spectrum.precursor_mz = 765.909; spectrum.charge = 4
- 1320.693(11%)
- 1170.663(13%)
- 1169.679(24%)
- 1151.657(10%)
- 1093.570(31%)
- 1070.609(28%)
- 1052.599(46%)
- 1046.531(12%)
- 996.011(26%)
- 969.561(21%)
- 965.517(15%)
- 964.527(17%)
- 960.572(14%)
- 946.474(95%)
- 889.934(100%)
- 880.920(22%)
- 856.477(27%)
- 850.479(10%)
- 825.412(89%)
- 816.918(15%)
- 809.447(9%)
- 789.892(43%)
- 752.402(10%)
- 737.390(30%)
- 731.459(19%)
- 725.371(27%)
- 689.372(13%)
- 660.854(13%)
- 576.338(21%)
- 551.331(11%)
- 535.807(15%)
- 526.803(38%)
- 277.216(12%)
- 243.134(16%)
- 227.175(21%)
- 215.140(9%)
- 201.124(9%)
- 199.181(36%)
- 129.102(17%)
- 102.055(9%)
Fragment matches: 102.055 -> imm E, 129.102 -> y1-H2O, 199.181 -> a2, 201.124 -> internal TV, 215.140 -> internal IT, 227.175 -> b2, 243.134 -> internal LE, 526.803 -> b10-H2O++, 535.807 -> b10++, 551.331 -> y4, 576.338 -> b11-H2O++, 660.854 -> y11++, 725.371 -> y12++, 737.390 -> y6, 789.892 -> y13++, 825.412 -> y14++, 850.479 -> y7, 856.477 -> b8, 880.920 -> y15-H2O++, 889.934 -> y15++, 946.474 -> y16++, 964.527 -> y8, 969.561 -> b9, 996.011 -> y17++, 1046.531 -> y18++, 1052.599 -> b10-H2O, 1070.609 -> b10, 1093.570 -> y9, 1151.657 -> b11-H2O, 1169.679 -> b11, 1320.693 -> y11
First choice: LLAEKVSDITVLEAEENIENLGEFTRK
Est. probability: 99%
Competing matches: none close
PTMs: none
Molecular formula: C134H222N34O47
Theoretical neutral mass: 3059.6027 Da
Explained intensity: 88%
Cleavages seen: 15 of 26
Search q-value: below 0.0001
Protein: Linalool 8-monooxygenase (Celly_2485, F0RI21)
Location: 346-372
Stretches of unproven order: A3-D8, N17-I18, G22-E23, F24-K27

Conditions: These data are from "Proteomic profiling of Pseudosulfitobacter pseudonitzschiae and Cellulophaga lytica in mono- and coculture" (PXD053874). Organisms in this study: Cellulophaga lytica and Pseudosulfitobacter pseudonitzschiae. Sample conditions: material: cells from agar colonies; medium: RMAR agar (1.2% agar). Cleavage enzyme: trypsin. The mass spectrometer used was Orbitrap Exploris 480, with HCD as the fragmentation method.